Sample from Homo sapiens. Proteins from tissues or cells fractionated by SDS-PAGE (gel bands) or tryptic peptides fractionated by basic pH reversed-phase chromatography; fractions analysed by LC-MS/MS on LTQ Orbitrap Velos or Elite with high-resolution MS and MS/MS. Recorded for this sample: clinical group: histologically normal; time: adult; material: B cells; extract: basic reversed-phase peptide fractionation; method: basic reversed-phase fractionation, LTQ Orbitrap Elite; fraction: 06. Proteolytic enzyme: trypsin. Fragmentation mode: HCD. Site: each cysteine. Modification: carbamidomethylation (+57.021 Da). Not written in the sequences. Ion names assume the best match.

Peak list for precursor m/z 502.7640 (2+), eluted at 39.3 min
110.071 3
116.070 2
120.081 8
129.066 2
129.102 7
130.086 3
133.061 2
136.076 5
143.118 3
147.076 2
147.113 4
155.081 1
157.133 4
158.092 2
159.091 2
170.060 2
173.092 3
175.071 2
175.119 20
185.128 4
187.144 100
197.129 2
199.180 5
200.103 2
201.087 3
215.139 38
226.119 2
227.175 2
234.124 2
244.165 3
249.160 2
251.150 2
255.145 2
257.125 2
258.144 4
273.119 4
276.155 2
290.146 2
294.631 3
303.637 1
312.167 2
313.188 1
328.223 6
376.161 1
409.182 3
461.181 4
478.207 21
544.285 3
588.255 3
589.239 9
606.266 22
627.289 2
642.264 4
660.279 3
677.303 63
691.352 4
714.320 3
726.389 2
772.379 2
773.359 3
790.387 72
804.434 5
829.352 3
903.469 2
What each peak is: 175.119 -> y(1)+, 290.146 -> y(2)+, 478.207 -> y(4)+, 606.266 -> y(5)+, 303.637 -> y(5)++, 677.303 -> y(6)+, 790.387 -> y(7)+, 903.469 -> y(8)+, 215.139 -> b(2)+, 328.223 -> b(3)+, 158.092 -> y(1)-NH3+, 273.119 -> y(2)-NH3+, 461.181 -> y(4)-NH3+, 588.255 -> y(5)-H2O+, 589.239 -> y(5)-NH3+, 294.631 -> y(5)-H2O++, 660.279 -> y(6)-NH3+, 772.379 -> y(7)-H2O+, 773.359 -> y(7)-NH3+, 197.129 -> b(2)-H2O+, 187.144 -> a(2)+, 157.133 -> internal-LA-CO, 185.128 -> internal-LA, 199.180 -> internal-LL-CO, 200.103 -> internal-AQ, 227.175 -> internal-LL, 257.125 -> internal-AQG, 313.188 -> internal-LAQ
Sequence: TLLAQGMDR
Confidence: secure
PTMs: none | Monoisotopic mass: 1003.5121 Da | Share of listed intensity explained: 79% | Protein: Protein Niban 3 (NIBAN3, Q86XR2)